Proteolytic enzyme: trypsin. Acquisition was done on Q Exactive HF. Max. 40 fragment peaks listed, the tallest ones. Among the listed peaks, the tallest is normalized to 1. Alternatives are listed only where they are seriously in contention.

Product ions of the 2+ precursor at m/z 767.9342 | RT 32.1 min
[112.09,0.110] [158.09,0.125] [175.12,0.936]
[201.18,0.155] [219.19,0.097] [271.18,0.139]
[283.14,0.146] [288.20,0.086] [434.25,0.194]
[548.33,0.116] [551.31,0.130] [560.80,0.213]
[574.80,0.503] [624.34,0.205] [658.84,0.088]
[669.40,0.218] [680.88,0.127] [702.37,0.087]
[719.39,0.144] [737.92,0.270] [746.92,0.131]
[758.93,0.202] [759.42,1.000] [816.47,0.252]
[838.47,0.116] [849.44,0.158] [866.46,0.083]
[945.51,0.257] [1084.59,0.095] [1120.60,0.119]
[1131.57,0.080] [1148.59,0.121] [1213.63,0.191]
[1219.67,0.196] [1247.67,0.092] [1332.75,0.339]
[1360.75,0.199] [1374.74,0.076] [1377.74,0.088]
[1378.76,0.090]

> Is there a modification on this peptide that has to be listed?
Yes, namely an iTRAQ 8-plex tag on the N-terminus.

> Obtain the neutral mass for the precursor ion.
1533.854 Da; that is (m/z − 1.00728) times 2.

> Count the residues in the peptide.
The peptide is 10 residues long.

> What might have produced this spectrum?
(itraq8)-EREFPGQVLR 0.99

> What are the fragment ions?
112.09 = imm(R-NH3) | 158.09 = y1-NH3 | 175.12 = y1 | 271.18 = y2-NH3 | 283.14 = internal PGQ | 288.20 = y2 | 434.25 = b1 | 551.31 = y9++ | 574.80 = b7++ | 624.34 = b8++ | 669.40 = y6 | 680.88 = b9++ | 702.37 = b3-NH3 | 719.39 = b3 | 758.93 = prec-H2O++ | 759.42 = prec-NH3++ | 816.47 = y7 | 838.47 = a4 | 849.44 = b4-NH3 | 866.46 = b4 | 945.51 = y8 | 1084.59 = y9-NH3 | 1120.60 = a7 | 1131.57 = b7-NH3 | 1148.59 = b7 | 1219.67 = a8 | 1247.67 = b8 | 1332.75 = a9 | 1360.75 = b9

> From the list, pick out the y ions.
y1, y2, y6, y7, y8 and y9.